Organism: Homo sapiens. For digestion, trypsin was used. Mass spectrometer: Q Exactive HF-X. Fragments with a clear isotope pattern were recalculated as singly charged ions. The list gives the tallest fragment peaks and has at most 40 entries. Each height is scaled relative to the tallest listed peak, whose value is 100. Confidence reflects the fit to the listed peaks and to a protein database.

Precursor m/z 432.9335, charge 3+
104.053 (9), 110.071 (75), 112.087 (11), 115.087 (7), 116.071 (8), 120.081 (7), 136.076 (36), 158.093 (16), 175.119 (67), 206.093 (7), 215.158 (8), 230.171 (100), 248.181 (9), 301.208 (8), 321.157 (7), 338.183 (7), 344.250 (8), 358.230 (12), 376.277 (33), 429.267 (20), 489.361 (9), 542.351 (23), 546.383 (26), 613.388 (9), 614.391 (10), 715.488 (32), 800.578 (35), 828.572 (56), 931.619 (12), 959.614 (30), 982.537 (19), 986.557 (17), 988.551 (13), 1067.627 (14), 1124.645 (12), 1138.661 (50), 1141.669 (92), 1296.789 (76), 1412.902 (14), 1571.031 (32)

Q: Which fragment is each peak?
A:
175.119 y1 +R
338.183 y2 +Y
715.488 b3 +[+229.1629]-GK[+229.1629]A
828.572 b4 +L
959.614 b5 +M
158.093 y1-NH3
321.157 y2-NH3
800.578 a4
931.619 a5
1296.789 precursor
104.053 imm(M)
112.087 imm(R-NH3)
136.076 imm(Y)
230.171 whole tag

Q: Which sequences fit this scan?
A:
- [+229.1629]-GK[+229.1629]ALMYR [0.95]

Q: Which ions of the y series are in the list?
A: y1 and y2.

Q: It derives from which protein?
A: U3 small nucleolar RNA-associated protein 18 homolog (UTP18, Q9Y5J1), residues 543 to 549.